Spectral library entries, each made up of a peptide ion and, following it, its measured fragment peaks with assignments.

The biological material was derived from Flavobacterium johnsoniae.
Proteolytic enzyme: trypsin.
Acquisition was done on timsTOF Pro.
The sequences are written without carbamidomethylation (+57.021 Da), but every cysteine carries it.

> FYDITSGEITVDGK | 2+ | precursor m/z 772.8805
283.144; 30 <a2>
309.158; 6
319.161; 6 <y3>
355.197; 10
359.199; 10
364.137; 9
364.192; 6
372.192; 10
376.180; 8
390.237; 10
394.170; 12
415.166; 7
426.166; 90 <b3>
431.206; 11
441.220; 6
444.207; 14
445.184; 8
466.238; 8
468.179; 7
484.212; 11
484.261; 10
487.689; 13
494.229; 10
511.257; 7 <a4>
512.263; 8
514.269; 8
519.280; 27 <y5>
536.220; 7
539.242; 8 <b4>
548.196; 6
552.256; 13
552.278; 9
561.297; 17
563.202; 8
566.246; 8
568.248; 9
568.267; 9
571.272; 8
579.328; 7
582.282; 12
593.840; 7
595.761; 26
603.328; 8
622.786; 14
638.653; 6
639.306; 8
640.298; 19 <b5>
664.301; 10
694.333; 6
695.339; 9
704.299; 6
714.340; 9
715.310; 10
741.330; 12
742.369; 8
746.456; 7
750.863; 7
752.330; 7
755.857; 13
759.815; 7
762.331; 8
764.387; 11
766.335; 16 <b7-H2O>
775.363; 8
777.317; 7
808.456; 16
818.416; 39 <y8>
821.453; 9
825.338; 7
833.926; 13
849.343; 12
855.325; 8
874.348; 8
876.948; 11
877.502; 7
887.437; 6 <y9-H2O>
905.448; 7 <y9>
906.462; 35
913.388; 14 <b8>
918.484; 10
947.508; 8
965.481; 8
965.511; 9
966.417; 10
983.454; 10
988.506; 8 <y10-H2O>
998.474; 10
1006.507; 100 <y10>
1008.461; 12 <b9-H2O>
1010.468; 10
1042.914; 10
1043.503; 6
1046.174; 13
1137.581; 7
1185.611; 10
1217.580; 11 <y12-NH3>
1234.614; 8 <y12>
1236.633; 8
1317.579; 8
1543.734; 77
Chance of being right: 99%

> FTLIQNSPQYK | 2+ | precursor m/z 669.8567
229.119; 13
243.129; 17
249.126; 19 <b2>
270.141; 15
286.138; 17
328.222; 34 <int. TLI>
332.229; 12
344.182; 34
344.191; 32
344.200; 19 <b3-H2O>
352.163; 15
388.207; 43
390.184; 16
399.267; 25
404.221; 18
416.161; 24
427.259; 18
433.214; 16
437.185; 23
441.266; 16
456.288; 15
475.292; 12 <b4>
476.304; 10
489.281; 8
490.273; 21
495.268; 21
495.307; 17
512.342; 10
523.332; 14
526.271; 15
533.148; 15
535.282; 10 <y4>
539.724; 23
544.221; 19
545.800; 24 <y9²⁺>
552.230; 23
554.237; 15
555.251; 30
561.737; 18
580.273; 25
581.258; 17
590.245; 13
596.309; 37
596.831; 18
603.347; 12 <b5>
609.278; 16
614.330; 8
618.277; 9
620.074; 9
621.822; 22
622.319; 31 <y5>
631.347; 31
634.295; 10
637.245; 13
640.868; 14
642.416; 15
671.651; 19
674.181; 10
688.358; 13
688.379; 11
717.403; 15 <b6>
719.339; 9 <y6-NH3>
736.358; 100 <y6>
743.349; 15
760.426; 15
765.460; 13
775.410; 43
776.329; 16
783.298; 15
793.328; 10
800.364; 62
800.404; 13
802.380; 22
806.432; 10
829.464; 17
837.882; 14
846.427; 18 <y7-H2O>
847.392; 41 <y7-NH3>
851.939; 24
863.993; 14
864.414; 20 <y7>
865.433; 27
875.388; 28
913.447; 10
914.451; 38
918.527; 17
926.462; 11
950.508; 14
960.469; 14 <y8-NH3>
962.497; 11
977.509; 86 <y8>
1012.503; 13 <b9-NH3>
1013.526; 14
1027.533; 10
1030.535; 13
1092.585; 15
1101.580; 11
1122.448; 12
1173.635; 10 <y10-H2O>
1240.623; 11
Chance of being right: 99%

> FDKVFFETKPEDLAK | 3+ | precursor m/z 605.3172
221.125; 3
230.146; 10
235.107; 5 <a2>
241.994; 4
244.130; 3
305.175; 4
332.234; 5
335.136; 5
355.168; 4
373.149; 3
373.182; 5 <b3-H2O>
375.238; 4 <int. KVF>
391.195; 11 <b3>
392.722; 3
394.209; 6 <int. VFF>
413.165; 3
416.261; 3
425.216; 3
428.225; 3
438.192; 3
451.251; 4 <y8²⁺>
452.261; 3
462.270; 3 <a4>
481.237; 4
487.224; 4
490.265; 3 <b4>
491.265; 11
494.155; 4
499.771; 3
517.192; 4
517.952; 5 <y13³⁺>
518.627; 4
518.756; 4
526.244; 4
556.304; 4
556.629; 4
558.323; 3
562.788; 3 <b9-H2O²⁺>
563.822; 3
568.230; 3
568.766; 4
578.974; 4
579.309; 5
589.310; 18 <y10²⁺>
590.811; 3
592.826; 3
593.311; 3
599.646; 5 <p-NH3³⁺>
602.282; 3
607.099; 3
609.333; 4
612.319; 4
616.794; 5
621.317; 3
637.337; 15 <b5>
652.477; 3
662.852; 5 <y11²⁺>
663.347; 8
663.842; 10
670.326; 3
672.355; 78 <y6>
703.618; 5
707.665; 4
712.344; 3
713.419; 6
720.847; 4
723.361; 5
731.357; 3
761.330; 3
768.376; 3
780.880; 4
784.402; 7 <b6>
794.403; 4
795.390; 3
798.895; 4 <b13²⁺>
800.436; 7 <y7>
813.465; 5
816.427; 3
825.406; 3 <b14-H2O²⁺>
833.937; 10 <y14²⁺>
880.500; 3
891.465; 3
899.426; 3
901.493; 4 <y8>
902.505; 8
913.456; 4 <b7>
914.427; 5
962.477; 4
972.545; 3
995.498; 3
1014.466; 4
1062.499; 3
1106.610; 3
1126.574; 4
1178.611; 5
1278.663; 4
1367.695; 10
1423.740; 22 <y12>
1551.833; 10 <y13>
1813.946; 100
Chance of being right: 99%

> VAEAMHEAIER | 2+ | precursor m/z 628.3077
241.130; 1
272.122; 5 <int. AEA>
300.154; 5 <b3>
328.177; 1
359.685; 1
371.188; 3 <b4>
377.698; 2 <y6²⁺>
403.168; 1
420.189; 1 <b8²⁺>
444.219; 1
488.283; 2 <y4>
502.231; 3 <b5>
513.242; 1
534.253; 2 <y9-H2O²⁺>
543.260; 6 <y9²⁺>
543.276; 1
543.753; 5
569.771; 1 <y10-H2O²⁺>
578.772; 2 <y10²⁺>
579.270; 7
617.324; 8 <y5>
620.807; 2
639.296; 1 <b6>
754.387; 15 <y6>
757.389; 1
769.330; 1
783.355; 1
801.367; 1
825.383; 1
839.377; 2 <b8>
885.422; 11 <y7>
956.460; 15 <y8>
1085.509; 3 <y9>
1086.506; 3 <y9 M+1>
1255.613; 100 <p>
Chance of being right: 99%